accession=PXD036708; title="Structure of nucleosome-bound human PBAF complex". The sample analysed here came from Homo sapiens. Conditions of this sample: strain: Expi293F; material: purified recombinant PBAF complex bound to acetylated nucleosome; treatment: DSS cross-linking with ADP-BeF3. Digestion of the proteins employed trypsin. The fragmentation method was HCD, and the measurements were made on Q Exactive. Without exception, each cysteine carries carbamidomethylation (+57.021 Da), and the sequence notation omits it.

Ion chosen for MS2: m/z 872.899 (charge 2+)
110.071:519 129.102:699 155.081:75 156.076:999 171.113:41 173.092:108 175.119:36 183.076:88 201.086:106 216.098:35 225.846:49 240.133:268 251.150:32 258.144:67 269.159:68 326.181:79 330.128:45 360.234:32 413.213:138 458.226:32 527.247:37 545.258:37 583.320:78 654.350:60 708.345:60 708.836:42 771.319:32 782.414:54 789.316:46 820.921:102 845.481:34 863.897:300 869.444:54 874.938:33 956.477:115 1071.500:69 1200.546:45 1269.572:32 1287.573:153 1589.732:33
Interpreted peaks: [(156.076, "y1"), (269.159, "y2"), (326.181, "y3"), (413.213, "y4"), (583.320, "y6"), (654.350, "y7"), (782.414, "y9"), (869.444, "y10"), (956.477, "y11"), (1071.500, "y12"), (1200.546, "y13"), (1287.573, "y14"), (708.345, "y15^2"), (201.086, "b2"), (330.128, "b3"), (458.226, "b4"), (545.258, "b5"), (789.316, "b7"), (1589.732, "b17"), (251.150, "y2-H2O"), (1269.572, "y14-H2O"), (183.076, "b2-H2O"), (527.247, "b5-H2O"), (771.319, "b7-H2O"), (173.092, "a2"), (863.897, "parent-H2O^2"), (171.113, "internal-GL"), (216.098, "internal-SGA"), (240.133, "internal-EK-H2O"), (258.144, "internal-EK"), (110.071, "H immonium")]
Assignment: EAEKSEDSSGAAGLSGLH (99%)
Modifications: none
Bond coverage: 14 of 17
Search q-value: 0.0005
Source protein: Protein polybromo-1 (PBRM1, Q86U86)
Residues: 927-944
Neutral mass: 1743.783 Da
Specificity: one end was not made by the enzyme
Order not fixed by the main ion series: E1-A2, G10-A11, G13-L14